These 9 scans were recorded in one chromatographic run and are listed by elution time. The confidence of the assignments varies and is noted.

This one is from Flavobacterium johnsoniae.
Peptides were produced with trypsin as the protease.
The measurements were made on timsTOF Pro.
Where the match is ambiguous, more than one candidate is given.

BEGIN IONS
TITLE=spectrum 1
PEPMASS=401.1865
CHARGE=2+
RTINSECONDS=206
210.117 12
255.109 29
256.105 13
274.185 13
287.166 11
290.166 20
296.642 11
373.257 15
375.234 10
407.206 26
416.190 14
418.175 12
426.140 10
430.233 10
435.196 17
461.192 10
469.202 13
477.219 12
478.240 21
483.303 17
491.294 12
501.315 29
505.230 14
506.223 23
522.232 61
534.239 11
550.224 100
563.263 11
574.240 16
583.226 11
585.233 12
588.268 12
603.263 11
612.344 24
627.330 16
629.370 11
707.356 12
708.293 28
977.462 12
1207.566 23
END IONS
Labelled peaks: nothing assigned
Likeliest peptide: unidentified

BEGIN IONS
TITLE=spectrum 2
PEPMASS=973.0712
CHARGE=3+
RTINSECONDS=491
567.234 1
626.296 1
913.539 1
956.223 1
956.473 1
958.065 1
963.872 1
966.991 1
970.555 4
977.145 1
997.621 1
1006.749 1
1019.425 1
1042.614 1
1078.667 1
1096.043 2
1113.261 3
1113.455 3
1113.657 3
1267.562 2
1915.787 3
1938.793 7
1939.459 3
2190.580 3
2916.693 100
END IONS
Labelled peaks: nothing assigned
Likeliest peptide: unassigned

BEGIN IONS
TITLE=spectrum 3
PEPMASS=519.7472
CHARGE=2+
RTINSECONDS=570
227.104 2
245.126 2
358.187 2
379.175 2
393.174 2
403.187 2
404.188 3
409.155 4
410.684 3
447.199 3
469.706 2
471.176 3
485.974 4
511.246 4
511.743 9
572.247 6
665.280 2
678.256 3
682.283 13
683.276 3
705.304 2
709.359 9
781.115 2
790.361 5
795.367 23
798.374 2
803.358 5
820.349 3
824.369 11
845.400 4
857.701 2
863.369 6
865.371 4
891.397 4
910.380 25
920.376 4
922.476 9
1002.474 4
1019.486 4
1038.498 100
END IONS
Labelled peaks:
227.104  b2-NH3
404.188  y3
682.283  y5
795.367  y6
910.380  y7
Likeliest peptide: KDIYDNDR - moderate, 80%; something unlisted - very weak, 20%

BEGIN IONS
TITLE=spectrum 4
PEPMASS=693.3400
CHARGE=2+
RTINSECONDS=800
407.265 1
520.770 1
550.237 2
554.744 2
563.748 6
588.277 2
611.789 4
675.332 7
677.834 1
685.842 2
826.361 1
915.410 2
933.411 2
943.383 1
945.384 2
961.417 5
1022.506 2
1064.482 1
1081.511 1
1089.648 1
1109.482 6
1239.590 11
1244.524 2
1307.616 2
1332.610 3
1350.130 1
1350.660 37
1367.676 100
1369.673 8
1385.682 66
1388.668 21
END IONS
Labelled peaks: nothing assigned
Likeliest peptide: no confident match

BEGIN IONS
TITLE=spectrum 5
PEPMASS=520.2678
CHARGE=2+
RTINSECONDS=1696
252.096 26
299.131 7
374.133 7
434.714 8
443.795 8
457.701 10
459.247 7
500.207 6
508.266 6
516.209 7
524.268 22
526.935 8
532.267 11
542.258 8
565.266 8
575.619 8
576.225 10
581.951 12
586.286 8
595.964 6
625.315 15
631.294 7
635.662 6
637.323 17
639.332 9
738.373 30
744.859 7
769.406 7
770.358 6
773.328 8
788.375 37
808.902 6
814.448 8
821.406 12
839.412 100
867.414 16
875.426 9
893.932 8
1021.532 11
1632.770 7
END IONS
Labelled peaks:
532.267  b5
637.323  y5
738.373  y6
821.406  y7-H2O
839.412  y7
875.426  b8-H2O
Likeliest peptide: SITTEDFVK - strong, 90%
Error: -2.2 ppm | Residues the ladder does not order: S1-I2, D6-K9

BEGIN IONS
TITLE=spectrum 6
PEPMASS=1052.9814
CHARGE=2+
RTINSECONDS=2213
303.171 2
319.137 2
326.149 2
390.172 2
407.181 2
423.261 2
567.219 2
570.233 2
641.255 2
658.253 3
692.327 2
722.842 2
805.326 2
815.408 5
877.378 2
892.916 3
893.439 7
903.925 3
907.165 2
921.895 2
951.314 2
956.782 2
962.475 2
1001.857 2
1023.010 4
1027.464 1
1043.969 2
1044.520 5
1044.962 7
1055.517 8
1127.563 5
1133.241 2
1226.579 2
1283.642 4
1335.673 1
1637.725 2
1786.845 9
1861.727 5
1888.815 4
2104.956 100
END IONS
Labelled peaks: nothing assigned
Likeliest peptide: no reliable match

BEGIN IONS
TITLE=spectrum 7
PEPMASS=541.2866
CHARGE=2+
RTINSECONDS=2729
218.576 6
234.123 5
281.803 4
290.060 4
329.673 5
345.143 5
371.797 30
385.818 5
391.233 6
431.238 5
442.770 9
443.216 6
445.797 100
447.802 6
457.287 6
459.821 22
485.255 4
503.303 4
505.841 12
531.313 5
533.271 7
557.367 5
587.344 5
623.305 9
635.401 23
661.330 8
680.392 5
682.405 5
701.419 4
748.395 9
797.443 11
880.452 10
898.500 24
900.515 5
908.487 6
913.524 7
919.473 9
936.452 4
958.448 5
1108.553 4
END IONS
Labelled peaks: nothing assigned
Likeliest peptide: unassigned

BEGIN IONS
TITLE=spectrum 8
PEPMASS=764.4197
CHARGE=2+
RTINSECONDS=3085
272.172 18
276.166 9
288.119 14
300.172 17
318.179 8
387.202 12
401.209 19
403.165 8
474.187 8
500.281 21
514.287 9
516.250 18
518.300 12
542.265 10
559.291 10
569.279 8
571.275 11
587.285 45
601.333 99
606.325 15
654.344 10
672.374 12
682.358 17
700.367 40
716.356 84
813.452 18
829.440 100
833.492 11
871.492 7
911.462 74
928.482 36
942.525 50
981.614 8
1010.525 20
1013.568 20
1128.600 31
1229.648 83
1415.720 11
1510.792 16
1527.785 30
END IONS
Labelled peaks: nothing assigned
Likeliest peptide: none found
Several fragments fit a peptide of similar m/z: LWTDAIIDPLDTR, 2+, precursor 764.90. Ions: y2 276.166, b2 300.172, b5 587.285, y5 601.333, b6 700.367, y6 716.356, b7 813.452, y7 829.440, b8 928.482, y8 942.525, y9 1013.568, y12 1415.720

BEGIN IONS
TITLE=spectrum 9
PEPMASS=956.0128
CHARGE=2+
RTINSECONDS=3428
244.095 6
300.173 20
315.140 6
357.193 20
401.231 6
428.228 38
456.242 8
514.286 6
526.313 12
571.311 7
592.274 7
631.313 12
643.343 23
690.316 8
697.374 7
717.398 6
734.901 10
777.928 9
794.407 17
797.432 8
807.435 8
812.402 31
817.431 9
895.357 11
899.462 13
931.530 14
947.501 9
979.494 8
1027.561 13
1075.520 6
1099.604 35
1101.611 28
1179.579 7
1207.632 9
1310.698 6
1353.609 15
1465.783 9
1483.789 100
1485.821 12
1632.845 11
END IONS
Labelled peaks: nothing assigned
Likeliest peptide: not identified